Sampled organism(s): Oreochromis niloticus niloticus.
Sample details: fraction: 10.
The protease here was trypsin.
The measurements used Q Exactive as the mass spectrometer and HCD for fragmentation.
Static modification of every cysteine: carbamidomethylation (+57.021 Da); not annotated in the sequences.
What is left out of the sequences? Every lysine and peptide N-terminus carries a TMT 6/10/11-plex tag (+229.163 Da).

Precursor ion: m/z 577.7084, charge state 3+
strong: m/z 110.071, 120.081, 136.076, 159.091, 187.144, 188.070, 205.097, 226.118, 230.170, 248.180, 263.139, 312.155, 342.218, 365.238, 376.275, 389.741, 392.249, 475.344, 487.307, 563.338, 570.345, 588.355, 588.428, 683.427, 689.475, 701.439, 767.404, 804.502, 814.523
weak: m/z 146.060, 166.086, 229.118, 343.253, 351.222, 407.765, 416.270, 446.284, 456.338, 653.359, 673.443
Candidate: SVATLILDTLVK
Est. probability: 0.99
Mass error: +4.3 ppm | Backbone bonds with an ion: 10 of 11 | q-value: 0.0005 | Species: Oreochromis niloticus
Fragment ions: 229.12 is int LD, 230.17 is intact tag, 376.28 is y1, 416.27 is b2, 475.34 is y2, 487.31 is b3, 570.35 is b4-H2O, 588.36 is b4, 588.43 is y3, 673.44 is a5, 683.43 is b5-H2O, 689.48 is y4, 701.44 is b5, 804.50 is y5, 814.52 is b6